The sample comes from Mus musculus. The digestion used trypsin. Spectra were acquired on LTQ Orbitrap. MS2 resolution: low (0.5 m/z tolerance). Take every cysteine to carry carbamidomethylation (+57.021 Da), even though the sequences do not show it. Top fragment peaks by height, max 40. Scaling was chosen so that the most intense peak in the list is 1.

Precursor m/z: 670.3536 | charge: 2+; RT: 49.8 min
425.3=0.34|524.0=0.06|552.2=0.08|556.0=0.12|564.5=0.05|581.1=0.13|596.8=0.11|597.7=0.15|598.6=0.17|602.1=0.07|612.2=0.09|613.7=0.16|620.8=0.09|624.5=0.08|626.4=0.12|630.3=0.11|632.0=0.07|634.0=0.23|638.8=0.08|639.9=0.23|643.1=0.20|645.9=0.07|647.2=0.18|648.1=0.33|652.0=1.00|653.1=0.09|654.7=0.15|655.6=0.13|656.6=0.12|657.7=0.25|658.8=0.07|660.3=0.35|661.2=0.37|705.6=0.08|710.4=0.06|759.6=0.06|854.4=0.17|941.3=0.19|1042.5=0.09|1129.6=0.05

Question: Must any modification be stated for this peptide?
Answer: Yes, it has a heavy SILAC label on R13.

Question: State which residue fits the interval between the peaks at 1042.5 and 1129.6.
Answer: gap=87.1; residue=serine (S); residue mass=87.0

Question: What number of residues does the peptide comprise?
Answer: 13 residues.

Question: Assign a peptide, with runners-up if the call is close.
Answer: LPSTSGSEGVPFR[+6.0201] - 99%

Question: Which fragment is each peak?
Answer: 425.3 -> y3, 630.3 -> b7, 661.2 -> parent-H2O++, 710.4 -> y6, 854.4 -> y8, 1042.5 -> y10, 1129.6 -> y11

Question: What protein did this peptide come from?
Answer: Ephrin type-A receptor 2 (Epha2, Q03145), residues 896 to 908.

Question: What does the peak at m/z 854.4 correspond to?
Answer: m/z 854.4 is identified as y8, representing the last 8 residues (GSEGVPFR), charge 1+.